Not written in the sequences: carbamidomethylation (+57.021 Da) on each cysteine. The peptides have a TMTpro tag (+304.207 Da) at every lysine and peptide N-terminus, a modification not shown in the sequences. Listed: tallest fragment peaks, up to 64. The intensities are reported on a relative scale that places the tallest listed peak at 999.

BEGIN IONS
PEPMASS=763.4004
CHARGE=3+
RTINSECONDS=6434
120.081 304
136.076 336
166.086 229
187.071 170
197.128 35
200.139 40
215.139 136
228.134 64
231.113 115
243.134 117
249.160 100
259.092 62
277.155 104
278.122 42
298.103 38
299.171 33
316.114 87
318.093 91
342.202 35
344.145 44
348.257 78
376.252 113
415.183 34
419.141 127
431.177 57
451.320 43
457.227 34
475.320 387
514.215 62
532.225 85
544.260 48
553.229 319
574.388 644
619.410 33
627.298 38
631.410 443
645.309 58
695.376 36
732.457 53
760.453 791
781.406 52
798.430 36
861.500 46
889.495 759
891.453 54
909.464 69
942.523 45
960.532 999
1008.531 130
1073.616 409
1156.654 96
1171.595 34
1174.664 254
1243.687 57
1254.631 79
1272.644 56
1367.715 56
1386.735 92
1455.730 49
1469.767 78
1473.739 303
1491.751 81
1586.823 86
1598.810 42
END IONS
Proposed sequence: AVVGEEALTSDDLLYLEF (almost certain, 99%)
Molecular formula: C98[13C]7H163N19[15N]2O35 | Error: -0.1 ppm | Intensity explained: 81% | Backbone bonds with an ion: 11 of 17 | Protein: V-type proton ATPase subunit B, brain isoform (Atp6v1b2, P62815) | Protein positions: 437-454 | Organism: Rattus norvegicus | Cleavage: one end was not made by the enzyme | Residues whose order the peaks leave open: S10-D12, L13-E17
Ion assignments:
120.081 Imm-F
136.076 Imm-Y
166.086 y1
187.071 int GE
197.128 int LT-H2O
215.139 int LT
243.134 int LE
249.160 int LY-CO
259.092 int EE
277.155 int LY
298.103 int GEE-H2O
316.114 int GEE
318.093 int SDD
342.202 int DLL
344.145 int DDL
348.257 a1
376.252 b1
415.183 int VGEE
419.141 int TSDD
431.177 int SDDL
457.227 int DDLL
475.320 b2
574.388 b3
631.410 b4
732.457 a5
760.453 b5
861.500 a6
889.495 b6
942.523 b7-H2O
960.532 b7
1073.616 b8
1156.654 b9-H2O
1174.664 b9
1243.687 b10-H2O
1473.739 b12-H2O
1491.751 b12
1586.823 b13-H2O

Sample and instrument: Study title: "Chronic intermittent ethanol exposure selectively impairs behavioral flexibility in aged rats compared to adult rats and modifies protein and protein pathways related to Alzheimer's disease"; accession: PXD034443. Species of origin: Rattus norvegicus. Experimental condition: material: hippocampus; time: young adult (8 weeks old at start); tmt mix: ethanol gavage and water gavage rats; fraction: 15. Digestion: trypsin. Measured on Q Exactive HF.